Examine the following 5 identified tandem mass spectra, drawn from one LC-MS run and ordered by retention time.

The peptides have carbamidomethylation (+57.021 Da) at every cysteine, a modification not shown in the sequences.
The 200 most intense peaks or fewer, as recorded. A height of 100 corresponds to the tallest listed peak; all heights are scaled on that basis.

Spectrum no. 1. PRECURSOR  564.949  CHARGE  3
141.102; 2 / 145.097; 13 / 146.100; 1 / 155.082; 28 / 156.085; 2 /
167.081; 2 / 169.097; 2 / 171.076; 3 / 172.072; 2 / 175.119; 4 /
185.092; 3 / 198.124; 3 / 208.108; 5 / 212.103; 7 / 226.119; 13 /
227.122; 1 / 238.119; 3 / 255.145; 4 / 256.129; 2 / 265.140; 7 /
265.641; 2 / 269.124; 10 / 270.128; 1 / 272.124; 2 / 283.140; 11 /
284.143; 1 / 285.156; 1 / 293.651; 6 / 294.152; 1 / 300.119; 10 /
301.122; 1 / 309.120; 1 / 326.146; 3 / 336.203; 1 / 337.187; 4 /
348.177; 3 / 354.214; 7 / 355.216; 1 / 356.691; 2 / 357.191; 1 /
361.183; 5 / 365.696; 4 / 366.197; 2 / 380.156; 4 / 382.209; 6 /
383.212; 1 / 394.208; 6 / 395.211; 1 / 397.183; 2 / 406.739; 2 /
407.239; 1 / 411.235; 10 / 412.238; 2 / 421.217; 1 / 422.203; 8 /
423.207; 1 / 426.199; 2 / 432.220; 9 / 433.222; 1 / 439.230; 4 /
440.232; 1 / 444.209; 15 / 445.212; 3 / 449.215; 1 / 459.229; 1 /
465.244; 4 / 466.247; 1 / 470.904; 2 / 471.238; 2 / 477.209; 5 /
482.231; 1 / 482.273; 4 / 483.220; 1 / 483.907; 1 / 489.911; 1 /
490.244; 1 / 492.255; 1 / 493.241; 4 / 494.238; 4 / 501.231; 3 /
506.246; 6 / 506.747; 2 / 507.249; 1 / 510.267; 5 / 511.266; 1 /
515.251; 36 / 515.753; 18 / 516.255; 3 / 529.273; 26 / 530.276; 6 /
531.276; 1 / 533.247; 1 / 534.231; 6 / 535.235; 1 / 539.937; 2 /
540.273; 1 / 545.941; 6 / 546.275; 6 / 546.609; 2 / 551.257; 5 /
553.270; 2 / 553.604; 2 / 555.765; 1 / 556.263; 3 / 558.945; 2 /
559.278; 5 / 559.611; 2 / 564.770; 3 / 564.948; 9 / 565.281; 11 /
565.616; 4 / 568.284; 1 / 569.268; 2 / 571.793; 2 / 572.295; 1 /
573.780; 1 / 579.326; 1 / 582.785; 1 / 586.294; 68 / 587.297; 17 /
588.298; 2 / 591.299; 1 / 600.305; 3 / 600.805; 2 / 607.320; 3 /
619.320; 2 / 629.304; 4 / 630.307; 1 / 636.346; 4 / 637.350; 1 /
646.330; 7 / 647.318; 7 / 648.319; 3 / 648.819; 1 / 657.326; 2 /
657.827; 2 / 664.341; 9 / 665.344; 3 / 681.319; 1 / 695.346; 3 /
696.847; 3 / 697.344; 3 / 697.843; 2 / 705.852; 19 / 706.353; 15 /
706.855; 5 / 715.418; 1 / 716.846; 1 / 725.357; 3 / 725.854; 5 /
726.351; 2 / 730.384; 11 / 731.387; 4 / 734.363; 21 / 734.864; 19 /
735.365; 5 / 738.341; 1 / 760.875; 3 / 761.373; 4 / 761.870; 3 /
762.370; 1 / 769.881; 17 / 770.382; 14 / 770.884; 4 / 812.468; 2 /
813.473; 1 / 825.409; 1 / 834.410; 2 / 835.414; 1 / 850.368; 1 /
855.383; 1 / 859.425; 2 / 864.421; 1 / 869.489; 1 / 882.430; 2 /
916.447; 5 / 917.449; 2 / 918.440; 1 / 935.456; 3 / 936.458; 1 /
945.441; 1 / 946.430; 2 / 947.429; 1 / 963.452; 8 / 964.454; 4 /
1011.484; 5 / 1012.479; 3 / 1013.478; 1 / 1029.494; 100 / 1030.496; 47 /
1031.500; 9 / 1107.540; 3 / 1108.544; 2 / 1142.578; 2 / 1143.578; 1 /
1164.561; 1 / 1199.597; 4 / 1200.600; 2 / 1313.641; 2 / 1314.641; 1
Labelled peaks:
y5++: 265.14
y5++ iso1: 265.64
internal-NPG: 269.12
internal-NPG iso1: 270.13
b7++: 361.18
y11-H2O++: 506.25
y11-H2O++ iso1: 506.75
y11-H2O++ iso2: 507.25
y11++: 515.25
y11++ iso1: 515.75
y11++ iso2: 516.26
y5+: 529.27
y5+ iso1: 530.28
y5+ iso2: 531.28
b5-H2O+: 533.25
b5-NH3+: 534.23
b5-NH3+ iso1: 535.24
b5+: 551.26
prec-H2O+++: 558.95
prec-H2O+++ iso1: 559.28
prec-H2O+++ iso2: 559.61
prec+++: 564.95
prec+++ iso1: 565.28
prec+++ iso2: 565.62
y12++: 571.79
y12++ iso1: 572.30
b12-H2O++: 573.78
b12++: 582.79
a6+: 636.35
a6+ iso1: 637.35
b6-H2O+: 646.33
b6-NH3+: 647.32
b6-NH3+ iso1: 648.32
b6+: 664.34
b6+ iso1: 665.34
y14++: 697.34
y14++ iso1: 697.84
b15++: 716.85
y11-H2O+: 1011.48
y11-H2O+ iso1: 1012.48
y11-H2O+ iso2: 1013.48
y11+: 1029.49
y11+ iso1: 1030.50
y11+ iso2: 1031.50
y12+: 1142.58
y12+ iso1: 1143.58
b12+: 1164.56
Possible sequences:
1. ADLNHLGALGSDNPGNK, fairly high
Mods: none; Calculated monoisotopic mass: 1691.8227 Da; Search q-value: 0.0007; Protein: Ubiquitin carboxyl-terminal hydrolase 29 (USP29, Q9HBJ7); Location: 779-795

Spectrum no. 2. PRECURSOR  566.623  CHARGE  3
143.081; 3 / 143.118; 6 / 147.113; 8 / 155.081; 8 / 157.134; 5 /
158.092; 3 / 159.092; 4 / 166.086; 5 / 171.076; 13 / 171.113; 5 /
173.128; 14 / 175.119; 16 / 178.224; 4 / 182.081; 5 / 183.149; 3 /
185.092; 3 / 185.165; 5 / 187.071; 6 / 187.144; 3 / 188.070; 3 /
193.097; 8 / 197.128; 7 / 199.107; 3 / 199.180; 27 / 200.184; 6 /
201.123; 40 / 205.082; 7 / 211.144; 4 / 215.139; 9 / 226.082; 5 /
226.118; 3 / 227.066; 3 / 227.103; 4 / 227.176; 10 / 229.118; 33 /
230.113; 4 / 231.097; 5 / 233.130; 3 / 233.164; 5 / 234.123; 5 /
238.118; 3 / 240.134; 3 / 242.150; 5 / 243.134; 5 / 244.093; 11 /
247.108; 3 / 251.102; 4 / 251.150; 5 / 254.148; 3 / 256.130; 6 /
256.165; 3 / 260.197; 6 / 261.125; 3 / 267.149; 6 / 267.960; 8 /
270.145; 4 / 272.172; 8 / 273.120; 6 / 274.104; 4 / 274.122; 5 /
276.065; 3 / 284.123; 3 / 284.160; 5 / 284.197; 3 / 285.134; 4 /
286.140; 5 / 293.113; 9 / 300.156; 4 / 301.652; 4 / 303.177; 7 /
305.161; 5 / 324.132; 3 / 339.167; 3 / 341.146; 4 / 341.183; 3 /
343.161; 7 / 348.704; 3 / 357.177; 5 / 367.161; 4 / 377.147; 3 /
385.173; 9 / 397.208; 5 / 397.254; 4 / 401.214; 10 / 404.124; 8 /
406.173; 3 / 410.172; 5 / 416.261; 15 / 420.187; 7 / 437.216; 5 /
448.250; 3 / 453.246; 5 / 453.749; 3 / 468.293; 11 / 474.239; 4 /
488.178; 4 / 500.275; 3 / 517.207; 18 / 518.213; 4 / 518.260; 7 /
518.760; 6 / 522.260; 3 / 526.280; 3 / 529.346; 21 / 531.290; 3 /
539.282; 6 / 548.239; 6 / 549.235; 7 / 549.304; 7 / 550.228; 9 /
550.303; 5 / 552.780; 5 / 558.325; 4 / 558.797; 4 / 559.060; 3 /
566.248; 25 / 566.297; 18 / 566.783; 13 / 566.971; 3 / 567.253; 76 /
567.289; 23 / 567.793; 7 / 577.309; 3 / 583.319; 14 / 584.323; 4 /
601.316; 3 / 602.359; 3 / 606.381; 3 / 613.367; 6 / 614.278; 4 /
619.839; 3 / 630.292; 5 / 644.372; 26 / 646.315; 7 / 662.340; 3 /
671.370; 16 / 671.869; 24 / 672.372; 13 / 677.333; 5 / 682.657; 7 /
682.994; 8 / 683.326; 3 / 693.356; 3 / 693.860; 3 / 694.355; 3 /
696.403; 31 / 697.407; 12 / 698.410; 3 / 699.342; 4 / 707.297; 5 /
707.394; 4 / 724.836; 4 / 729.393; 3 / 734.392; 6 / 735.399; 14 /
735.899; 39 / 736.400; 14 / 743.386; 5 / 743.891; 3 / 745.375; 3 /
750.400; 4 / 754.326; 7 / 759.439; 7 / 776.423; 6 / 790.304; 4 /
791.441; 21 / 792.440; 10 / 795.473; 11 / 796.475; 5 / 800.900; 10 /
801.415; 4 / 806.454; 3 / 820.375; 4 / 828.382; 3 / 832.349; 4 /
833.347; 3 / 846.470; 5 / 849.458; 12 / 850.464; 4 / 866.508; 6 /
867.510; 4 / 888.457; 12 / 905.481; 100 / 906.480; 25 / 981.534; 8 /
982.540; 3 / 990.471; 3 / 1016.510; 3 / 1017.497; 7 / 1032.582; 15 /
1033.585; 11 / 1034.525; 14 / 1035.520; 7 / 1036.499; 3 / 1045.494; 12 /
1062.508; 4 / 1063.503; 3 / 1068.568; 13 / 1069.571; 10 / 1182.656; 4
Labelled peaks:
y1+: 147.11
y2+: 260.20
y6++: 348.70
y3+: 397.25
y4+: 468.29
b4+: 517.21
b4+ iso1: 518.21
y10-NH3++: 526.28
y5+: 583.32
y5+ iso1: 584.32
b5+: 630.29
y6+: 696.40
y6+ iso1: 697.41
y6+ iso2: 698.41
y7+: 795.47
y7+ iso1: 796.48
b7+: 832.35
b7+ iso1: 833.35
y8+: 866.51
y8+ iso1: 867.51
y9+: 981.53
y9+ iso1: 982.54
y10+: 1068.57
y10+ iso1: 1069.57
Possible sequences:
1. ICDQISDAVLDAHLK, fairly high
Mods: only the fixed ones; Calculated monoisotopic mass: 1696.8454 Da; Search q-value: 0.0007; Protein: S-adenosylmethionine synthase isoform type-1 (MAT1A, Q00266); Location: 33-47

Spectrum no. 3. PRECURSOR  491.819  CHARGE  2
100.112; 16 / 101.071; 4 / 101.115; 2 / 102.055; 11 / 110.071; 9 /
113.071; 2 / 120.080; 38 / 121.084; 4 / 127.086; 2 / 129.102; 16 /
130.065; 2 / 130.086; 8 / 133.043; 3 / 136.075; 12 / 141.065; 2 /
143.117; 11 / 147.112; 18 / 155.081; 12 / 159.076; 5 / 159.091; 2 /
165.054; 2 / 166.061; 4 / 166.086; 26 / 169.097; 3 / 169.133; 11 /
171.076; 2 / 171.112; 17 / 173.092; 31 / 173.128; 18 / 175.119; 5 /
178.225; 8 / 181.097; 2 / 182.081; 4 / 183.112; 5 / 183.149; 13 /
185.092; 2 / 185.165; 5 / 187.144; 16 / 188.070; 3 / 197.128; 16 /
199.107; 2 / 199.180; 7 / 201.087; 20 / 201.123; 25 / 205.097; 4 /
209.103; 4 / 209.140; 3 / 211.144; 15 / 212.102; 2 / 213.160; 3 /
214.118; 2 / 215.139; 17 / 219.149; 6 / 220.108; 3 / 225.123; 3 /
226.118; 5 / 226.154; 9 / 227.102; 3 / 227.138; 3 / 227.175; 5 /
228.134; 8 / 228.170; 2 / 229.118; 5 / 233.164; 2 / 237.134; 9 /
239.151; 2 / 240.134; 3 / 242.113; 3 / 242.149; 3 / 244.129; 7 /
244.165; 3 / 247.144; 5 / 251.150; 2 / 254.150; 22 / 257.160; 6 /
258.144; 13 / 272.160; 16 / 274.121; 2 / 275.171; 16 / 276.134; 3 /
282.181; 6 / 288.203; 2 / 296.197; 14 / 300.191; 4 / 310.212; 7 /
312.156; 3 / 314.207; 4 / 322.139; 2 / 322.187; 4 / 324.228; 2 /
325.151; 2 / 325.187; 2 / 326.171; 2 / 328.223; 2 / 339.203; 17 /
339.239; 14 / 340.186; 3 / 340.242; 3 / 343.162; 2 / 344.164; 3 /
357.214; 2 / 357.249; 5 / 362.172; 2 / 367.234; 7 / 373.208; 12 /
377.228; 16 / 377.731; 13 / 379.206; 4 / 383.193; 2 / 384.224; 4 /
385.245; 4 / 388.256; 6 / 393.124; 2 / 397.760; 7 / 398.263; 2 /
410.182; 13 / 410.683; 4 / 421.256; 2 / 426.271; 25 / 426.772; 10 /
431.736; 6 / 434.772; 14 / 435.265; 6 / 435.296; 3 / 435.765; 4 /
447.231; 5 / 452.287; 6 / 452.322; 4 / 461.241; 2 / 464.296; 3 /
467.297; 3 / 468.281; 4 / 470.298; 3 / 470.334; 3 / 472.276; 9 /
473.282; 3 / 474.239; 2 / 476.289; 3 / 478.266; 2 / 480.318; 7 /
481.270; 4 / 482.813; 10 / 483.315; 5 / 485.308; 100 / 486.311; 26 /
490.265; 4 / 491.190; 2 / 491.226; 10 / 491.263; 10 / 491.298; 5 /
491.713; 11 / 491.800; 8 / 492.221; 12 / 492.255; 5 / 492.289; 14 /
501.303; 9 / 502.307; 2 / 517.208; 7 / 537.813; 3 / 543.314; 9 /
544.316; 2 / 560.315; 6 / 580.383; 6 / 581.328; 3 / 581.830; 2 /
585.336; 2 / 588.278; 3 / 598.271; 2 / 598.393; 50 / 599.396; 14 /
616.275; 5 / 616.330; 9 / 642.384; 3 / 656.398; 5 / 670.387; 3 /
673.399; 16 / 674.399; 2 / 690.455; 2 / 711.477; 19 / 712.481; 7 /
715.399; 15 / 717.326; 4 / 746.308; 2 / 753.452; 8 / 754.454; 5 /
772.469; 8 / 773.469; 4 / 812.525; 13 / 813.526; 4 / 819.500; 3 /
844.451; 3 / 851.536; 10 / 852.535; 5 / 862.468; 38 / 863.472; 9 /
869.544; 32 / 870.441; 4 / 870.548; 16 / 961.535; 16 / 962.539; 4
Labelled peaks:
Q immonium: 101.07
y1-H2O+: 129.10
y1-NH3+: 130.09
a2+: 143.12
y1+: 147.11
b2+: 171.11
a3+: 244.17
b3-H2O+: 254.15
y2-H2O+: 257.16
y2-NH3+: 258.14
b3+: 272.16
y2+: 275.17
internal-TLL-H2O: 310.21
internal-LLP: 324.23
internal-TLL: 328.22
internal-PLQ: 339.20
a4+: 357.25
b4-H2O+: 367.23
b4+: 385.25
y3+: 388.26
y7-H2O++: 397.76
y7-H2O++ iso1: 398.26
y8-H2O++: 426.27
y8-H2O++ iso1: 426.77
internal-LPLQ: 452.29
y4-H2O+: 467.30
y4-NH3+: 468.28
b5-H2O+: 480.32
prec-H2O++: 482.81
prec-H2O++ iso1: 483.32
y4+: 485.31
y4+ iso1: 486.31
y5+: 598.39
y5+ iso1: 599.40
b7-H2O+: 690.46
y6+: 711.48
y6+ iso1: 712.48
y7+: 812.53
y7+ iso1: 813.53
b8-NH3+: 819.50
y8-H2O+: 851.54
y8-H2O+ iso1: 852.54
y8+: 869.54
y8+ iso1: 870.55
Possible sequences:
1. LGTLLPLQK, high
Mods: none; Calculated monoisotopic mass: 981.6223 Da; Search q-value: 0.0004; Protein: Leukocyte cell-derived chemotaxin-2 (LECT2, O14960); Location: 120-128

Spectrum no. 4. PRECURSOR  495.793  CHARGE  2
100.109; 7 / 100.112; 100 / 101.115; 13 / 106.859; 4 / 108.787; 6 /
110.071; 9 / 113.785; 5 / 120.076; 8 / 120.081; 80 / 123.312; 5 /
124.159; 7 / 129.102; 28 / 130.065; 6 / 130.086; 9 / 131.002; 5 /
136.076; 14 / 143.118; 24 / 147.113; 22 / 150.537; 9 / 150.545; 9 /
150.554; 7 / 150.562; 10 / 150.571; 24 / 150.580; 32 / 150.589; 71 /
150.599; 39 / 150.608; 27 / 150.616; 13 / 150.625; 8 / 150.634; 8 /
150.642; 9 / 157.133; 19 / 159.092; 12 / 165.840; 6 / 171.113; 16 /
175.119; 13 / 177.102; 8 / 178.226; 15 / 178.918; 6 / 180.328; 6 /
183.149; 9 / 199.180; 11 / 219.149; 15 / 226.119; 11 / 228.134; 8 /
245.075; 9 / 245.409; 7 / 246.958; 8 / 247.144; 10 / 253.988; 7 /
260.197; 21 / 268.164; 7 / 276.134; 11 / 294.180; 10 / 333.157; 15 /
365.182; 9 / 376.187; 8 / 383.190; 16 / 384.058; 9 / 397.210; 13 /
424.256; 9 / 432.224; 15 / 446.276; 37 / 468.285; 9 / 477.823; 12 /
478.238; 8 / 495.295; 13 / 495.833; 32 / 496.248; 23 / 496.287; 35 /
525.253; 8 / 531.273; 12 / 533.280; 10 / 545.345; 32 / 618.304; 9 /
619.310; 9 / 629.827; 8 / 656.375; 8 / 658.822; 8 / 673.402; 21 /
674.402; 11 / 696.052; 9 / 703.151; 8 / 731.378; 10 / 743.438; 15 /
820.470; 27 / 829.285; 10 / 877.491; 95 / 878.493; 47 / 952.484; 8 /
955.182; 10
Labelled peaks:
F immonium: 120.08
y1-H2O+: 129.10
y1-NH3+: 130.09
a2+: 143.12
y1+: 147.11
W immonium: 159.09
b2+: 171.11
y2+: 260.20
internal-GFQ: 333.16
internal-GFQV: 432.22
y3+: 446.28
y4+: 545.35
y5-NH3+: 656.38
y5+: 673.40
y5+ iso1: 674.40
y6+: 820.47
y7+: 877.49
y7+ iso1: 878.49
Possible sequences:
1. LGFQVWLK, high
Mods: none; Calculated monoisotopic mass: 989.5698 Da; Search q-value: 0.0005; Protein: Transgelin (TAGLN, Q01995); Location: 50-57

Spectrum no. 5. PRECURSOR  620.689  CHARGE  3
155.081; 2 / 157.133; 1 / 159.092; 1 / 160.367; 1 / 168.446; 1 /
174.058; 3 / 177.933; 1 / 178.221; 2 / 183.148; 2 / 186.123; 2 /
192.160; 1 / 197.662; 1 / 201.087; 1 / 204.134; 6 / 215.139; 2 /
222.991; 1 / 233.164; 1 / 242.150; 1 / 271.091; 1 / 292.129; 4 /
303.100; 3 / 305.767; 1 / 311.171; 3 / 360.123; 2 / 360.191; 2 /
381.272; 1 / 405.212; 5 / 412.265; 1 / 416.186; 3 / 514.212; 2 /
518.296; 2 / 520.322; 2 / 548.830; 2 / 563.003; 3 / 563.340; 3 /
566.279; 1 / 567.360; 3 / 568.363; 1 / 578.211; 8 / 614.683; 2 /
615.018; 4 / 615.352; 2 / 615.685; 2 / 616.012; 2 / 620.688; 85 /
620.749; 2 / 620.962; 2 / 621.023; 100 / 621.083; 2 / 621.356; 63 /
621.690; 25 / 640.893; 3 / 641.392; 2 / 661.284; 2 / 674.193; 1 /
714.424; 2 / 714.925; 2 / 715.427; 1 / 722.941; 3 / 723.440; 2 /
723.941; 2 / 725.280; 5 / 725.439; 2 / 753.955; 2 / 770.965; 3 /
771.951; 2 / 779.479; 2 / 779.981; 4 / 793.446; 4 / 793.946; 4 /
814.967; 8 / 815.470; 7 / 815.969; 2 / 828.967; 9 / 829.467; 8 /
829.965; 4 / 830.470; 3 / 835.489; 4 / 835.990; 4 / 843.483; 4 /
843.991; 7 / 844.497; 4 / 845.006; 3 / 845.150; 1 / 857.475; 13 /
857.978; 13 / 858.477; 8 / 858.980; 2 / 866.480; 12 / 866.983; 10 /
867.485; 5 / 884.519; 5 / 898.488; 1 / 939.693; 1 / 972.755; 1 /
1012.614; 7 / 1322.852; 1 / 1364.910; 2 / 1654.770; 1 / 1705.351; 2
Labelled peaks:
b1+: 174.06
y2-H2O+: 186.12
y2+: 204.13
internal-LAG: 242.15
b2+: 303.10
b3+: 416.19
y10-NH3++: 520.32
y11-NH3++: 548.83
y16+++: 563.00
y16+++ iso1: 563.34
prec-H2O+++: 614.68
prec-NH3+++: 615.02
prec-NH3+++ iso1: 615.35
prec-NH3+++ iso2: 615.69
prec+++: 620.69
prec+++ iso1: 621.02
prec+++ iso2: 621.36
prec+++ iso3: 621.69
y13-NH3++: 640.89
y13-NH3++ iso1: 641.39
y14++: 722.94
y14++ iso1: 723.44
y14++ iso2: 723.94
y15-NH3++: 770.97
y15++: 779.48
y15++ iso1: 779.98
b14++: 793.45
b14++ iso1: 793.95
b15++: 828.97
b15++ iso1: 829.47
b15++ iso2: 829.97
b15++ iso3: 830.47
y16-NH3++: 835.49
y16-NH3++ iso1: 835.99
y16++: 843.99
y16++ iso1: 844.50
y16++ iso2: 845.01
b16++: 857.48
b16++ iso1: 857.98
b16++ iso2: 858.48
b16++ iso3: 858.98
Possible sequences:
1. [+42.0106]-MELFLAGRRVLVTGAGK, fairly high
Mods: acetylation on the N-terminus; Calculated monoisotopic mass: 1859.0451 Da; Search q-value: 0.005; Protein: L-xylulose reductase (DCXR, Q7Z4W1); Location: 1-17

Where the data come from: Species sampled: Homo sapiens. The study characterizes the extracellular matrix of primary liver cancers (hepatocellular carcinoma and cholangiocarcinoma) by decellularizing tumor and adjacent liver tissue and profiling the matrix proteome, alongside mechanical testing. Tumor and adjacent non-tumor matrix scaffolds from patients were analyzed by label-free proteomics, some with repeat injections. Enzymatic digestion was performed using trypsin. Peptides were fragmented with HCD and the spectra were recorded on Orbitrap Fusion Lumos.